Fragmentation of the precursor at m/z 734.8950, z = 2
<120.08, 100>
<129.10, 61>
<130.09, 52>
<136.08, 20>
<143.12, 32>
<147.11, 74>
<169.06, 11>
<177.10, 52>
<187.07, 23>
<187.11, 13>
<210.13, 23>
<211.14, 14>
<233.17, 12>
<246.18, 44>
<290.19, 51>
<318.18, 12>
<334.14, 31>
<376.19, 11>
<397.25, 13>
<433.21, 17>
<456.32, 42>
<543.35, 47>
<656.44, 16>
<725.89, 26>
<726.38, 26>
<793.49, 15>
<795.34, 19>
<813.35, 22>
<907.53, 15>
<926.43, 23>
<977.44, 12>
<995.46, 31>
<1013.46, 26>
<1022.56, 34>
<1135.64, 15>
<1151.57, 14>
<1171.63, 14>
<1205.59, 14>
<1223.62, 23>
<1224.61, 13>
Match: EGFLDNHISPLVK
Probability correct: 99%
PTMs: none; Matched intensity: 77%; Protein match: Methyltransferase (CD630_06730, Q189L5); Protein positions: 122-134; Measured neutral mass: 1467.775 Da
Fragment ions:
  147.11 y1
  246.18 y2
  456.32 y4
  543.35 y5
  656.44 y6
  793.49 y7
  397.25 y7++
  907.53 y8
  1022.56 y9
  1135.64 y10
  187.07 b2
  334.14 b3
  813.35 b7
  926.43 b8
  1013.46 b9
  1223.62 b11
  129.10 y1-H2O
  130.09 y1-NH3
  169.06 b2-H2O
  795.34 b7-H2O
  995.46 b9-H2O
  1205.59 b11-H2O
  725.89 parent-H2O++
  726.38 parent-NH3++
  211.14 internal PL
  318.18 internal GFL
  376.19 internal FLD
  433.21 internal GFLD
  120.08 F immonium

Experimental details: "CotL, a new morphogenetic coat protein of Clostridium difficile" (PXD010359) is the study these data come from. The origin of the sample is Clostridioides difficile 630. Sample conditions: strain: 630; material: spores; extract: total spore proteins, urea 8 M. Protease: trypsin. For these measurements the instrument was Q Exactive HF and fragmentation was done by HCD.